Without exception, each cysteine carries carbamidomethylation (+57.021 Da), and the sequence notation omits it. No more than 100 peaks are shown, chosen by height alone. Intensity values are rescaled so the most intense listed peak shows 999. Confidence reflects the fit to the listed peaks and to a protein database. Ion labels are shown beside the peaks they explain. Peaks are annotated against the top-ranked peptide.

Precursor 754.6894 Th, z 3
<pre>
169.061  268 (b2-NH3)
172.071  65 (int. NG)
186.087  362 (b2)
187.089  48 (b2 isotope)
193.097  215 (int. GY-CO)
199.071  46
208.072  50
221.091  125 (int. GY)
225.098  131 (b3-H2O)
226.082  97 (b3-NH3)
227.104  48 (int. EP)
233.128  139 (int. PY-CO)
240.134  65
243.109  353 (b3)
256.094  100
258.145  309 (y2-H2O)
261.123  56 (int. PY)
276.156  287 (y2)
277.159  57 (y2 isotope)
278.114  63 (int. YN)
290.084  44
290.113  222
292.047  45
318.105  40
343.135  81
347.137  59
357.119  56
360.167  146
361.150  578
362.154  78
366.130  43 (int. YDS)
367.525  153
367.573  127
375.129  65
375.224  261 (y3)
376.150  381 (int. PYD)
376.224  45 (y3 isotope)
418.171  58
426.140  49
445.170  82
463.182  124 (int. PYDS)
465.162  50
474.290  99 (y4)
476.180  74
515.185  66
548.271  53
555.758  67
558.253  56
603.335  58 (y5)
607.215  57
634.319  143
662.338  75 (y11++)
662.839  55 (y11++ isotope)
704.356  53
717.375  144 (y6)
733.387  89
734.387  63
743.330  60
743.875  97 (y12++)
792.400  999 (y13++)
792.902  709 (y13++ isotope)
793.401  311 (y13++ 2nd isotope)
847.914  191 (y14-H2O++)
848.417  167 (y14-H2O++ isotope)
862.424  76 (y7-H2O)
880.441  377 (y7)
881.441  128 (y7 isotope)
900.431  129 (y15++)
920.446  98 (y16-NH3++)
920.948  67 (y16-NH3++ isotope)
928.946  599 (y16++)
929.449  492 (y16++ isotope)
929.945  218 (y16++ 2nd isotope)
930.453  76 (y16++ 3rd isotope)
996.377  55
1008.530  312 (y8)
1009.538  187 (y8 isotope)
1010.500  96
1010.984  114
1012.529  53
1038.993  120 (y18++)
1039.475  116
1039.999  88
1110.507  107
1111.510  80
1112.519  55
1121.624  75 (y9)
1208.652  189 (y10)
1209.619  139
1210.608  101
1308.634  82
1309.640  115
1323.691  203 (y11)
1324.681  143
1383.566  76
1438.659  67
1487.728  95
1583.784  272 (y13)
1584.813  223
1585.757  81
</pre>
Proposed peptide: ANGYGSEPYDSIKYNEVVEK
P(correct): 99%
Mods: none
Formula: C100H148N24O36
Calculated monoisotopic mass: 2261.0488 Da
Mass error: -1.1 ppm
Matched intensity: 67%
Bonds covered: 16 of 19
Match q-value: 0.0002
Measured neutral mass: 2261.046 Da
Order not shown by the fragments: A1-N2, S6-E7, E19-K20

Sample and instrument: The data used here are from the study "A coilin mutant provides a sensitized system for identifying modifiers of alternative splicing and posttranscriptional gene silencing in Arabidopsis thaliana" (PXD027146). Source species: Arabidopsis thaliana. The sample: strain: Col-0; material: seedlings; time: 2 weeks old. The digesting enzyme was trypsin. Measured on Q Exactive (HCD).